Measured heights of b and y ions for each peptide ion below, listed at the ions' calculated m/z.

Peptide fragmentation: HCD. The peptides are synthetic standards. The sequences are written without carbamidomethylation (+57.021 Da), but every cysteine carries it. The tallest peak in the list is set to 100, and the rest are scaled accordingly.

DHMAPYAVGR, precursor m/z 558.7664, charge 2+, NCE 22
175.119	2	y1
232.140	5	y2
253.093	98	b2
331.209	2	y3
384.134	62	b3
402.246	2	y4
455.171	68	b4
501.253	32	y9(2+)
565.309	3	y5
662.362	100	y6
715.287	1	b6
733.399	73	y7
786.324	3	b7
864.440	81	y8
885.392	5	b8

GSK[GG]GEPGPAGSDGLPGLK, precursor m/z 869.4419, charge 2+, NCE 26
317.218	1	y3
387.199	10	b3
414.271	24	y4
444.220	3	b4
573.263	42	b5
583.314	6	y13(2+)
584.377	7	y6
670.315	2	b6
699.404	2	y7
727.337	4	b7
786.436	2	y8
796.389	2	b17(2+)
797.415	9	y16(2+)
840.931	3	y17(2+)
843.457	6	y9
895.427	4	b9
1011.547	8	y11
1068.568	5	y12
1154.507	3	b12
1165.621	100	y13
1294.664	3	y14
1324.613	13	b14
1351.685	13	y15

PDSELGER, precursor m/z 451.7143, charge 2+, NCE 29
175.119	21	y1
213.087	30	b2
300.119	8	b3
304.162	2	y2
361.183	19	y3
429.162	7	b4
474.267	31	y4
542.246	2	b5
603.310	12	y5
690.342	80	y6
805.369	100	y7

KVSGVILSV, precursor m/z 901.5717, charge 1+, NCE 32
205.118	6	y2
228.171	6	b2
315.203	19	b3
318.202	5	y3
372.224	7	b4
431.286	3	y4
471.293	82	b5
584.377	100	b6
674.408	3	y7
697.461	68	b7
784.493	26	b8

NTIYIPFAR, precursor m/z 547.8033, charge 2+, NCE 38
175.119	25	y1
216.098	44	b2
245.642	4	y4(2+)
246.156	4	y2
329.182	15	b3
393.224	3	y3
490.277	100	y4
492.245	2	b4
603.361	35	y5
766.425	100	y6
879.509	36	y7

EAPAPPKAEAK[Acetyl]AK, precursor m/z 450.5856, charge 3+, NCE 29
147.113	1	y1
201.087	3	b2
218.150	1	y2
388.255	1	y3
394.237	3	y7(2+)
442.764	14	y8(2+)
459.293	3	y4
491.290	100	y9(2+)
526.809	11	y10(2+)
575.335	7	y11(2+)
588.335	3	y5
659.372	5	y6
787.467	2	y7
884.520	8	y8
981.573	2	y9

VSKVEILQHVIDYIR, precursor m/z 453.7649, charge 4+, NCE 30
175.119	15	y1
187.108	5	b2
288.203	7	y2
315.203	26	b3
328.703	5	b6(2+)
451.266	42	y3
458.256	40	y7(2+)
466.930	6	y11(3+)
517.803	21	b9(2+)
542.651	9	y13(3+)
543.314	19	b5
566.293	41	y4
571.661	50	y14(3+)
578.827	31	y9(2+)
635.369	25	y10(2+)
656.398	6	b6
679.377	86	y5
681.393	12	b12(2+)
699.891	57	y11(2+)
749.425	100	y12(2+)
778.446	50	y6
819.467	11	b14(2+)
915.505	39	y7
1043.563	12	y8

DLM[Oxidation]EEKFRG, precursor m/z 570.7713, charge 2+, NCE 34
229.118	48	b2
232.140	12	y2
318.677	4	y5(2+)
376.154	22	b3
379.209	37	y3
383.198	6	y6(2+)
456.716	92	y7(2+)
505.196	6	b4
507.304	56	y4
513.258	39	y8(2+)
533.255	5	b8(2+)
634.239	2	b5
636.346	63	y5
765.389	100	y6
912.424	35	y7

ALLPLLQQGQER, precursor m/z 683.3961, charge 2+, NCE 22
185.128	10	b2
298.213	10	b3
395.265	1	b4
489.242	4	y4
508.349	2	b5
534.793	100	y9(2+)
591.336	27	y10(2+)
617.300	3	y5
621.433	4	b6
745.359	8	y6
749.492	2	b7
858.443	5	y7
877.551	1	b8
971.527	1	y8
1068.580	32	y9